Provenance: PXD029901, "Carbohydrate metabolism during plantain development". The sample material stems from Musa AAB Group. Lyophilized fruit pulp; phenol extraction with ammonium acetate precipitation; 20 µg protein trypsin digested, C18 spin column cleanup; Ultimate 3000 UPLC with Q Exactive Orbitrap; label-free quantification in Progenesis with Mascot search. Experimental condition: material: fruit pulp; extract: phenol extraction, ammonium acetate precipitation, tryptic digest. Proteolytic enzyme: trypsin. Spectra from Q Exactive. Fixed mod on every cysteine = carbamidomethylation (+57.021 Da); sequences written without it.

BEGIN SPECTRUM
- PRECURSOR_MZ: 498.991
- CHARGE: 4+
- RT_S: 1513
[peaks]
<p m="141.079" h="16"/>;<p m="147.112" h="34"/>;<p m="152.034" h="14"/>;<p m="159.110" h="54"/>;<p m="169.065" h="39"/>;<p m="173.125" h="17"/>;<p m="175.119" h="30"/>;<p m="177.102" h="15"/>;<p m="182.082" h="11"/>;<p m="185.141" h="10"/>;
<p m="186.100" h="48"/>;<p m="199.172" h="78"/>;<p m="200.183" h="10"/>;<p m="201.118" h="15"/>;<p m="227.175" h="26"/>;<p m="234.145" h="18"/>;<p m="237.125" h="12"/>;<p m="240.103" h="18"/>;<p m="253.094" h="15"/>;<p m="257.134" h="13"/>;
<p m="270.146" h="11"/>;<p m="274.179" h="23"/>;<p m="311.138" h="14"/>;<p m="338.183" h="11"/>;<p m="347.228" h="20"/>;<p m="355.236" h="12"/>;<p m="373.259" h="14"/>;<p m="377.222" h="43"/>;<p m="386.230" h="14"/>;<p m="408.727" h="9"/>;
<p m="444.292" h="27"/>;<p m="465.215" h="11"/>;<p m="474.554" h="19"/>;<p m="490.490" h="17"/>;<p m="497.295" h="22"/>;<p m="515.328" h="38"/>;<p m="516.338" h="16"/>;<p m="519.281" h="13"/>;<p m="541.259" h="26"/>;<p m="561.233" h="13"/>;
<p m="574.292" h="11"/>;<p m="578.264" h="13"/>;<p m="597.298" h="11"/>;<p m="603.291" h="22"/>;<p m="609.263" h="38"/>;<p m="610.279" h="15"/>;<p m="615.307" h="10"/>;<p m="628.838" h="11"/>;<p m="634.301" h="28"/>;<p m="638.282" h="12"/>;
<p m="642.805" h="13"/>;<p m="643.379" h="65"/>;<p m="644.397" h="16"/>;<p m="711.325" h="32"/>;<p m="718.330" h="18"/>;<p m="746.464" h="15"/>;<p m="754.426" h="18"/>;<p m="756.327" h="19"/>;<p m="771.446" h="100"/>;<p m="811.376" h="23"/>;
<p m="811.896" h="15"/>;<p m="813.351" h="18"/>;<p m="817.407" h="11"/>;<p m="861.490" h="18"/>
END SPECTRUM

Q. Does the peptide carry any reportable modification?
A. No modifications to list.

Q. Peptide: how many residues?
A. A total of 19 residues.

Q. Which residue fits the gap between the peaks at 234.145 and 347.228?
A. They sit 113.083 apart, and that matches leucine or isoleucine (L/I) (residue mass 113.084).

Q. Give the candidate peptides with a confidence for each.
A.
1. GQSVTVHCTGFGKDGDLSK (confidence 0.99)

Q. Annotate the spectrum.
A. y1 (147.112), y2 (234.145), y3 (347.228), y13³⁺ (474.554), y5 (519.281), y15³⁺ (541.259), y17³⁺ (603.291), y6 (634.301), y12²⁺ (642.805), y13²⁺ (711.325), y15²⁺ (811.376)

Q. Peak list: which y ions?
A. y1, y2, y3, y5, y6, y12, y13, y15 and y17.